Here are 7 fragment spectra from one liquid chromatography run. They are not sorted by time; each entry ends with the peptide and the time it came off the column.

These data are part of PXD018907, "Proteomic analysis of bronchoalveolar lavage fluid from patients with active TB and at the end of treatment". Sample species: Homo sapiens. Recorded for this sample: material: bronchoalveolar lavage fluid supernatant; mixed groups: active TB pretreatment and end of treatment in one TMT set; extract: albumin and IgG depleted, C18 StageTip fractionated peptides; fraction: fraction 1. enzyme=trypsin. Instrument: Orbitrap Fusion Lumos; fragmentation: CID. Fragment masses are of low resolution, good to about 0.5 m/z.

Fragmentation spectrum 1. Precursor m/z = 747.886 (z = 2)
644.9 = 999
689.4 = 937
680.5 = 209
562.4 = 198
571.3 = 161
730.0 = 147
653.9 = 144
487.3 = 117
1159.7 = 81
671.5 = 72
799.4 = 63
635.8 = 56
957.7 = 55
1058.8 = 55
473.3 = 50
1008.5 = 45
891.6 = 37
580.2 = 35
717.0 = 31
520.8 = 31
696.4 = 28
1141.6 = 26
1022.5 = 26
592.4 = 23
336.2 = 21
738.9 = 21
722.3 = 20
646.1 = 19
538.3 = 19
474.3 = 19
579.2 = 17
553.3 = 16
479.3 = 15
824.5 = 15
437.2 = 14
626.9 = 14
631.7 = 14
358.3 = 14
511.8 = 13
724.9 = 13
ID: (+229.16)-QEPSQGTTTFAV 0.99
Peak annotations: y3 336.2; b1 358.3; y4 437.2; b2 487.3; b4 671.5; y7 696.4; prec-18^2 738.9; b5 799.4; b7 957.7; y10 1008.5; b9-18 1141.6; b9 1159.7
Recorded at 69.4 min

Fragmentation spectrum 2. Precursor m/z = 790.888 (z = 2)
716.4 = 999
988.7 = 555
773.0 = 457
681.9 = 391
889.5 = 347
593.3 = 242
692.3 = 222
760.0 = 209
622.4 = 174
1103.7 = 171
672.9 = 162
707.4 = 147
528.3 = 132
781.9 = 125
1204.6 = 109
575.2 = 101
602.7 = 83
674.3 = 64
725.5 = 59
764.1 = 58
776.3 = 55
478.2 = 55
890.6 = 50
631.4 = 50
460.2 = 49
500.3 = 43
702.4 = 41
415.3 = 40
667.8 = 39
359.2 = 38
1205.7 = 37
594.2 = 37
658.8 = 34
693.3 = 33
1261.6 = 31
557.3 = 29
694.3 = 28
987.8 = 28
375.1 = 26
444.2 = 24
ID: (+229.16)-EGC(+57.02)EAIVDTGTSL 0.99
Peak annotations: y5-18 460.2; y5 478.2; y6-18 575.2; y6 593.3; y6+i 594.2; y7-18 674.3; y7 692.3; y7+i 693.3; b5 776.3; prec-18^2 781.9; b6 889.5; b6+i 890.6; b7 988.7; b8 1103.7; b9 1204.6; b9+i 1205.7; b10 1261.6
Recorded at 78.4 min

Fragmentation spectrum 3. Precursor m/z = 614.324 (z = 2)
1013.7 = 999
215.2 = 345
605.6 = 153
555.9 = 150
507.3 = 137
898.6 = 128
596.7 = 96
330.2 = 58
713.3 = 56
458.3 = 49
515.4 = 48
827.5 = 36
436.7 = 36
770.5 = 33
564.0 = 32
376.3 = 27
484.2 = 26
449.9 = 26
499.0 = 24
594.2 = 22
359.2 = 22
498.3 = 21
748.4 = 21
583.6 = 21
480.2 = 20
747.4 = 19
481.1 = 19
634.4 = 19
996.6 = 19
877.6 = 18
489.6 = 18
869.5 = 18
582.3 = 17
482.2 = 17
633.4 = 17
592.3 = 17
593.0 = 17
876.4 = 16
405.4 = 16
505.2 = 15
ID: (+229.16)-EVGPTNADPV 0.99
Peak annotations: y2 215.2; y3 330.2; b1 359.2; b2 458.3; b4-18 594.2; prec-18^2 605.6; y8 770.5; b6 827.5; b7 898.6; b8 1013.7
Recorded at 61.2 min

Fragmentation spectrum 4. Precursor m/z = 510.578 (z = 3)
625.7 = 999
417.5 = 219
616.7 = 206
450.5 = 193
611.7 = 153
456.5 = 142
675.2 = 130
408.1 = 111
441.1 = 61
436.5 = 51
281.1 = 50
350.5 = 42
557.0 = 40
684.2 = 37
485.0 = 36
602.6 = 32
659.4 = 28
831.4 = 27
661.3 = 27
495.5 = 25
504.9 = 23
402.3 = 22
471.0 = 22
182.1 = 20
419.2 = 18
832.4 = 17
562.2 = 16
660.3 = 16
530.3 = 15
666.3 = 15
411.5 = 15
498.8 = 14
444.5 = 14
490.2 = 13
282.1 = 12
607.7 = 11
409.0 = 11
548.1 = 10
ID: (+229.16)-TAQEGDHGSHVY 0.99
Peak annotations: y2 281.1; y6^2 350.5; b2 402.3; y7^2 408.1; b10^3 417.5; y8^2 436.5; b11^3 450.5; b7^2 485.0; b9^2 557.0; b10-18^2 or b10-17^2 616.7; b10^2 625.7; b4 659.4; b4+i 660.3; b11^2 675.2; b6 831.4; b6+i 832.4
Recorded at 28.3 min

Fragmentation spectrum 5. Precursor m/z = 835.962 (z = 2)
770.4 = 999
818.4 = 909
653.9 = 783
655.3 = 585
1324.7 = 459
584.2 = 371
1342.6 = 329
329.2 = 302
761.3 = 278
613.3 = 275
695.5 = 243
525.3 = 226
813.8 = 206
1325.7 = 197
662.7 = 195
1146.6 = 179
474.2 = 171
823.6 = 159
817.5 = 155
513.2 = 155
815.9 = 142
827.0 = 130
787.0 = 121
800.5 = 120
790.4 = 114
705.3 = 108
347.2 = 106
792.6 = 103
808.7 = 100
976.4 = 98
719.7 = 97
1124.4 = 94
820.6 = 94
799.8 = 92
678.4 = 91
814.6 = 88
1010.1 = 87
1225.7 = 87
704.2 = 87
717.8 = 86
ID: (+229.16)-VPVAVQGEDTVQSL 0.99
Peak annotations: b1 329.2; y3 347.2; b3 525.3; b5 695.5; b6 823.6; prec-18^2 827.0; y9 976.4; b9 1124.4; y11 1146.6; b10 1225.7; b11 1324.7; b11+i 1325.7; y13 1342.6
Recorded at 86.7 min

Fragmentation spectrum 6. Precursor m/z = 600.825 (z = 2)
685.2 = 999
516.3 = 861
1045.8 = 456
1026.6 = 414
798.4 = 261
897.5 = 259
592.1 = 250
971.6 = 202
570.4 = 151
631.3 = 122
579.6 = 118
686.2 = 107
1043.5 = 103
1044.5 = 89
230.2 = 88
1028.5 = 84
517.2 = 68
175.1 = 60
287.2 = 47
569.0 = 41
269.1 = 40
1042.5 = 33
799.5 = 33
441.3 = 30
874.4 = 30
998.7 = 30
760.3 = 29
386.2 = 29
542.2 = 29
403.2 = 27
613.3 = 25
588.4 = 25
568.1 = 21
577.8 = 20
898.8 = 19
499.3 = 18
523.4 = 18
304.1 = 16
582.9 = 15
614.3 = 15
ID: (+229.16)-PNEDIVER 0.99
Peak annotations: y1 175.1; y2-17 287.2; y2 304.1; y3-17 386.2; y3 403.2; b2 441.3; y4-17 499.3; y4 516.3; y4+i 517.2; a3 542.2; b3 570.4; prec-18^2 592.1; y5-18 613.3; y5 631.3; b4 685.2; b4+i 686.2; y6 760.3; b5 798.4; b5+i 799.5; y7 874.4; b6 897.5; b7 1026.6
Recorded at 44.7 min

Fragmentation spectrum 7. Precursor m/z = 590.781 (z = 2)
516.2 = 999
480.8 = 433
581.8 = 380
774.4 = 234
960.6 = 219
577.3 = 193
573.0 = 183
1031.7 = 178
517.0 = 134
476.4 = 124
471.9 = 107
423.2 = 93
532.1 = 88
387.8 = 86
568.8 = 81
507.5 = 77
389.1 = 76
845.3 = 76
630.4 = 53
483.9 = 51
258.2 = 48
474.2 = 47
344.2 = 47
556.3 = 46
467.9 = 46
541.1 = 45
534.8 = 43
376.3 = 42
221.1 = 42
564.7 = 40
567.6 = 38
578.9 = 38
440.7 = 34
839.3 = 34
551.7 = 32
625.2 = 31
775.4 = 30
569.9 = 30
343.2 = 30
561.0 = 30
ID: (+229.16)-IMNGEADAM 0.99
Peak annotations: y2 221.1; b1 343.2; y4-18 389.1; b2 474.2; prec-18^2 581.8; b5 774.4; b5+i 775.4; b6 845.3; b7 960.6; b8 1031.7
Recorded at 72.2 min